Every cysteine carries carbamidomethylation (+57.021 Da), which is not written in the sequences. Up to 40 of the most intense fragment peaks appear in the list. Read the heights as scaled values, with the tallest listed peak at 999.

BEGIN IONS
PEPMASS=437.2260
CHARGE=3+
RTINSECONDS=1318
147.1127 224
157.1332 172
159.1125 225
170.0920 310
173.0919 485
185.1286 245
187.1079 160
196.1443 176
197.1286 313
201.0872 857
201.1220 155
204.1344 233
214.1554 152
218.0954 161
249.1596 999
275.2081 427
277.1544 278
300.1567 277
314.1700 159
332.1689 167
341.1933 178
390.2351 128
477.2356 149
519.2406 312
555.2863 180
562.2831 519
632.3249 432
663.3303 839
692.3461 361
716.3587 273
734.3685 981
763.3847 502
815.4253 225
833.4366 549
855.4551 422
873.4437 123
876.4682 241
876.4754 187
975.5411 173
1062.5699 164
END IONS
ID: YLAEVATGDDKK (99%)
Formula: C57H92N14O21 | Calculated monoisotopic mass: 1308.6561 Da | Precursor mass error: +0.0 ppm | Intensity explained: 62% | Species: Homo sapiens | Residues the ladder does not order: Y1-L2, A3-E4, G8-D9
Annotated peaks: y1 at 147.11, internal LA-CO at 157.13, internal AT at 173.09, internal LA at 185.13, y3-NH3++ at 187.11, internal AE at 201.09, a2 at 249.16, y2 at 275.21, b2 at 277.15, internal AEV at 300.16, internal LAE at 314.17, y6++ at 332.17, y3 at 390.24, b4 at 477.24, y5 at 562.28, y6 at 663.33, y7-H2O at 716.36, y7 at 734.37, y8-H2O at 815.43, y8 at 833.44

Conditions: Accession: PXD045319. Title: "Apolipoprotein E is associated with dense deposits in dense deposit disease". The sample material stems from Homo sapiens. Sample details: material: laser-microdissected glomeruli (FFPE kidney biopsy); clinical group: dense deposit disease. Enzyme used for proteolysis: trypsin.